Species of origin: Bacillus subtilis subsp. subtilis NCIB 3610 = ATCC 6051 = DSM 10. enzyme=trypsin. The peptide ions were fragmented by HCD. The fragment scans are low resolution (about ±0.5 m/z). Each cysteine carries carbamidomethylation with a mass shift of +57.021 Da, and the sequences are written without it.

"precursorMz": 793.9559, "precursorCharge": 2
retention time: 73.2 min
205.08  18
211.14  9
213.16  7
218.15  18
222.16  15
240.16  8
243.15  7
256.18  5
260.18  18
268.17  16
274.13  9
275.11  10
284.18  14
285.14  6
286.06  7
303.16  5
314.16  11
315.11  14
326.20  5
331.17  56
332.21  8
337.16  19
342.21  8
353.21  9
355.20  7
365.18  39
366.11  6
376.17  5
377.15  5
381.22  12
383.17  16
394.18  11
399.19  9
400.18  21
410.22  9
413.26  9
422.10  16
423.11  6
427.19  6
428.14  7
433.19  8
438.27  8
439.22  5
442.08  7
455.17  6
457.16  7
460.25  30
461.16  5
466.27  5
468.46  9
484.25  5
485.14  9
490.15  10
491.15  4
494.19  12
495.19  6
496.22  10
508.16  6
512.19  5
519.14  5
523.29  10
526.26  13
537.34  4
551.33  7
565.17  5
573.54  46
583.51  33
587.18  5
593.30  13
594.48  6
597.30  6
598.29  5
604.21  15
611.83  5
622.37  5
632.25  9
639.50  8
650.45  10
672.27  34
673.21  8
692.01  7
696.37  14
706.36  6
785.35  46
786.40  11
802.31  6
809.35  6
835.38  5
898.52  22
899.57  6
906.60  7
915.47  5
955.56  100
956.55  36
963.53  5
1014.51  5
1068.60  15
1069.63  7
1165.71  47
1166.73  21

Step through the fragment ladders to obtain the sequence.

For the precursor at m/z 793.9559 in charge state 2+, the neutral mass is 1585.897 Da.

y series, reading in from the C-terminus, initial value water plus a proton (19.018):
y2 260.18: +241.16 = a gap that fits K/Q + L/I (order open)
y3 331.17: +70.99 = A
y4 460.25: +129.08 = E
y6 672.27: +212.02 = a gap that fits D + P, or L/I + V (order open)
y8 898.52: +226.25 = a gap that fits E + P, or L/I + L/I (order open)
y9 955.56: +57.04 = G
y10 1068.60: +113.04 = L/I
y11 1165.71: +97.11 = P
Delta (MH+ - last y): 421.19 = an open gap

b series (read from the N-terminus; start 1.007, a proton):
b2 205.08: +204.07 = a gap that fits F + G, or G + M(+15.99) (order open)
b3 365.18: +160.10 = C(+57.02)
b4 422.10: +56.92 = G
b5 519.14: +97.04 = P
b6 632.25: +113.11 = L/I
b8 802.31: +170.06 = a gap that fits A + V, or G + L/I (order open)
b9 915.47: +113.16 = L/I
b10 1014.51: +99.04 = V

Given the precursor mass, the b ion at 802.31 and the y ion at 898.52 break bonds that are 112.92 apart: L/I
Given the precursor mass, the b ion at 1014.51 and the y ion at 460.25 break bonds that are 113.15 apart: L/I

What the steps support is [204.07]CGPLGLLVLEA[241.16]; they leave the rest open. Mass does not tell L from I, so L stands for either.

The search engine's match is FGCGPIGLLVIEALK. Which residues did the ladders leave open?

- FG: calculated 204.090, observed 204.07
- LK: calculated 241.179, observed 241.16
Peptide mass: 1585.890 Da (calculated).

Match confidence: 99%
Marked peaks:
205.08 → b2
243.15 → y2-NH3
260.18 → y2
314.16 → y3-NH3
331.17 → y3
337.16 → a3
365.18 → b3
366.11 → b3 isotope
394.18 → a4
422.10 → b4
423.11 → b4 isotope
460.25 → y4
461.16 → y4 isotope
519.14 → b5
583.51 → y11²⁺
604.21 → a6
611.83 → y12²⁺
632.25 → b6
672.27 → y6
673.21 → y6 isotope
692.01 → y13²⁺
802.31 → b8
898.52 → y8
899.57 → y8 isotope
915.47 → b9
955.56 → y9
956.55 → y9 isotope
1014.51 → b10
1068.60 → y10
1069.63 → y10 isotope
1165.71 → y11
1166.73 → y11 isotope